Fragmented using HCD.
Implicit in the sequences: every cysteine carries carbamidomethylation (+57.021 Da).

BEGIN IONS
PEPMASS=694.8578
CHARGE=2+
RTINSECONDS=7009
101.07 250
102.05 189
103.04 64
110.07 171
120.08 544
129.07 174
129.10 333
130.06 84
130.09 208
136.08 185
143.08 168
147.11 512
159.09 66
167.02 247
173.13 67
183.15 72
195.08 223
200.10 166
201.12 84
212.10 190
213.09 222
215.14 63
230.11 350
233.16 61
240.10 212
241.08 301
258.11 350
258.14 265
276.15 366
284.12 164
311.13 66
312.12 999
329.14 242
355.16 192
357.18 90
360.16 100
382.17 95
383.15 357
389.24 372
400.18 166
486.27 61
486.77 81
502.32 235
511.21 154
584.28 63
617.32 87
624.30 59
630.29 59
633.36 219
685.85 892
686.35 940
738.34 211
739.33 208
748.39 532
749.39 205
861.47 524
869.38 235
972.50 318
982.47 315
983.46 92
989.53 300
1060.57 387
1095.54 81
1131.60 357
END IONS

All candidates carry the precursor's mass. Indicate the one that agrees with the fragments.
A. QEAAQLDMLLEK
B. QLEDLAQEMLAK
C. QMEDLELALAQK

QEAAQLDMLLEK, option A. b and y ions matched in the spectrum: 13 for A, 1 for B and 1 for C.

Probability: 0.99
Peak identities: 101.07 a1, 102.05 imm E, 129.10 y1-H2O, 130.09 y1-NH3, 143.08 int. AA, 147.11 y1, 200.10 int. AQ, 230.11 a2, 240.10 b2-H2O, 241.08 b2-NH3, 258.11 b2, 258.14 y2-H2O, 276.15 y2, 311.13 b3-H2O, 312.12 b3-NH3, 329.14 b3, 357.18 int. QLD, 360.16 int. LDM, 382.17 b4-H2O, 383.15 b4-NH3, 389.24 y3, 400.18 b4, 486.27 y8-H2O++, 502.32 y4, 511.21 b5-NH3, 624.30 b6-NH3, 633.36 y5, 685.85 precursor-H2O++, 686.35 precursor-H2O++ 13C, 738.34 b7-H2O, 739.33 b7-NH3, 748.39 y6, 861.47 y7, 869.38 b8-H2O, 972.50 y8-NH3, 982.47 b9-H2O, 983.46 b9-NH3, 989.53 y8, 1060.57 y9, 1095.54 b10-H2O, 1131.60 y10